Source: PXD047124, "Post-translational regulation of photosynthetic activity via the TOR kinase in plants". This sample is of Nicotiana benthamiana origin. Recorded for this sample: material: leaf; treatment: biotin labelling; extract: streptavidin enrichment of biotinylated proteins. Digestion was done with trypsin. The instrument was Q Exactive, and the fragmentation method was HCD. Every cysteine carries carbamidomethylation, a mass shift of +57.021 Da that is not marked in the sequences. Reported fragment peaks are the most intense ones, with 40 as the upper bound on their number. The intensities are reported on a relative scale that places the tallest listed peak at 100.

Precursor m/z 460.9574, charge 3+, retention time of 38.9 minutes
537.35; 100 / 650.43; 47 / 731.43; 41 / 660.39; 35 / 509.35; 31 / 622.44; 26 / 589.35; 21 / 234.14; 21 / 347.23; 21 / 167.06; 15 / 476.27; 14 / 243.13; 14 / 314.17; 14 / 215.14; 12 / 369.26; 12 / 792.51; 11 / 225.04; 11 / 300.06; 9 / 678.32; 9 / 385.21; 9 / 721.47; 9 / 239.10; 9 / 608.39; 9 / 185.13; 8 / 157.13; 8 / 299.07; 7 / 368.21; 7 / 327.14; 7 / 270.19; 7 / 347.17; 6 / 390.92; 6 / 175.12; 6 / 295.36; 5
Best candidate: LRVPAIAALELSK
Match probability: 0.99
Mods: none
Explained intensity: 81%
Bond coverage: 9 of 12
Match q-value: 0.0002
Order not fixed by the main ion series: L1-R2, P4-A5, S12-K13
Assignments:
537.35; 100 b(5) / 650.43; 47 b(6) / 731.43; 41 y(7) / 660.39; 35 y(6) / 509.35; 31 a(5) / 622.44; 26 a(6) / 589.35; 21 y(5) / 234.14; 21 y(2) / 347.23; 21 y(3) / 167.06; 15 n/a / 476.27; 14 y(4) / 243.13; 14 int LE / 314.17; 14 int ALE / 215.14; 12 int LE-28 / 369.26; 12 b(3) / 792.51; 11 b(8) / 225.04; 11 n/a / 300.06; 9 n/a / 678.32; 9 n/a / 385.21; 9 int AALE / 721.47; 9 b(7) / 239.10; 9 n/a / 608.39; 9 n/a / 185.13; 8 int AI / 157.13; 8 int AI-28 / 299.07; 7 n/a / 368.21; 7 n/a / 327.14; 7 n/a / 270.19; 7 b(2) / 347.17; 6 n/a / 390.92; 6 n/a / 175.12; 6 n/a / 295.36; 5 n/a